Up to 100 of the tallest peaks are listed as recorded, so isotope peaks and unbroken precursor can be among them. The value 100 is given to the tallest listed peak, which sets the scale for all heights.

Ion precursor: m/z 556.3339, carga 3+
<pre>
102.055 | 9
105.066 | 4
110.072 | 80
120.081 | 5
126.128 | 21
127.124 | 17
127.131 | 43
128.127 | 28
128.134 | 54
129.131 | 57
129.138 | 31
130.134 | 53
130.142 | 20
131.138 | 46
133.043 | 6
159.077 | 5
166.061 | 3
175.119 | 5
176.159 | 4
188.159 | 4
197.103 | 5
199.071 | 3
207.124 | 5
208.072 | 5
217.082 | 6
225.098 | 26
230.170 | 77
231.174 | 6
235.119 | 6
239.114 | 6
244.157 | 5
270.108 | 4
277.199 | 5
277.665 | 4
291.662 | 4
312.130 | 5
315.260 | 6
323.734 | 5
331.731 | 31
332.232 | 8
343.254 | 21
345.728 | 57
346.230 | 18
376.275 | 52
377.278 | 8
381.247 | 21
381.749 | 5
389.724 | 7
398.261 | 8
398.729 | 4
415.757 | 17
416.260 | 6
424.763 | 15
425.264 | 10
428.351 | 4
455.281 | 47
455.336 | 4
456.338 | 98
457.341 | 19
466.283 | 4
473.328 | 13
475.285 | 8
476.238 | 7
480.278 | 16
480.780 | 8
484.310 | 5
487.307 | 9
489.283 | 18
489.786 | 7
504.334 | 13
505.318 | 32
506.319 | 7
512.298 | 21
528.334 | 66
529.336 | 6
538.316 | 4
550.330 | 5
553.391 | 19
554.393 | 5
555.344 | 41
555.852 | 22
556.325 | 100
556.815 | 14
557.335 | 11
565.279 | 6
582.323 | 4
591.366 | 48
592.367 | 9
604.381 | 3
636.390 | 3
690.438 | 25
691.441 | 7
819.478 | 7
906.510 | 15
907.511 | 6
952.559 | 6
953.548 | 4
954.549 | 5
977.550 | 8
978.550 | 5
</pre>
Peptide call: (+229.16)-LLPHASEVSQK(+229.16) (prob. 0.99)
Modified residues: a TMT 6/10/11-plex tag on the N-terminus and a TMT 6/10/11-plex tag on K11
Molecular formula: C69[13C]8H129N17[15N]2O21
Theoretical neutral mass: 1665.9820 Da
Precursor mass error: -1.2 ppm
Share of listed intensity explained: 63%
Residues the ladder does not order: none
Fragment annotation: [(102.055, "immonium E"), (110.072, "immonium H"), (126.128, "reporter ion"), (127.124, "reporter ion"), (127.131, "reporter ion"), (128.127, "reporter ion"), (128.134, "reporter ion"), (129.131, "reporter ion"), (129.138, "reporter ion"), (130.134, "reporter ion"), (130.142, "reporter ion"), (131.138, "reporter ion"), (159.077, "int AS"), (199.071, "int SE-18"), (207.124, "int PH-28"), (217.082, "int SE"), (230.170, "cleaved tag"), (231.174, "cleaved tag M+1"), (235.119, "int PH"), (244.157, "y2-17^2"), (315.260, "a1"), (343.254, "b1"), (345.728, "b4^2"), (346.230, "b4^2 M+1"), (376.275, "y1"), (377.278, "y1 M+1"), (381.247, "b5^2"), (381.749, "b5^2 M+1"), (415.757, "b6-18^2"), (416.260, "b6-18^2 M+1"), (424.763, "b6^2"), (425.264, "b6^2 M+1"), (456.338, "b2"), (457.341, "b2 M+1"), (480.278, "b7-18^2"), (480.780, "b7-18^2 M+1"), (487.307, "y2-17"), (489.283, "b7^2"), (489.786, "b7^2 M+1"), (504.334, "y2"), (550.330, "parent-18^3"), (553.391, "b3"), (554.393, "b3 M+1"), (591.366, "y3"), (592.367, "y3 M+1"), (819.478, "y5"), (906.510, "y6"), (907.511, "y6 M+1")]

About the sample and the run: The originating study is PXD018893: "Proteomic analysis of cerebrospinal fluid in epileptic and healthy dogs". Organism(s): Canis lupus familiaris. Recorded for this sample: material: cerebrospinal fluid. The proteins had been digested by trypsin. Spectra were acquired on Q Exactive Plus.